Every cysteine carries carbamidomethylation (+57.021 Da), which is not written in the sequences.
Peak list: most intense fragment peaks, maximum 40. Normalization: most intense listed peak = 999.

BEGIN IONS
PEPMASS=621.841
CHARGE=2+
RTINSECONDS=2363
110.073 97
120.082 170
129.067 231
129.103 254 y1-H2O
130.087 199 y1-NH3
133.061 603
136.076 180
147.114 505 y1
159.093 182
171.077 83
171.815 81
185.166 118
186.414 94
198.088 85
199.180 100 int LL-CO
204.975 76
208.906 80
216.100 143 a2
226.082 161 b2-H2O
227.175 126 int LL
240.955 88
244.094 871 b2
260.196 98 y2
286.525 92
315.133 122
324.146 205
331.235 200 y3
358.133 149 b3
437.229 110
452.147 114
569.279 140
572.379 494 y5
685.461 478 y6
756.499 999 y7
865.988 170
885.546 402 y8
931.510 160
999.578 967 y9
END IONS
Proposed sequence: N(deam)QNEALLQAIK
Certainty: more likely than not, 70%
Competing matches: NQ(deam)NEALLQAIK (less likely, 25%)
Organism: Homo sapiens | Precursor neutral mass: 1241.667 Da

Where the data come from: The sample was sourced from Homo sapiens. The protein sample was treated with trypsin for digestion. How were the ions fragmented? By HCD.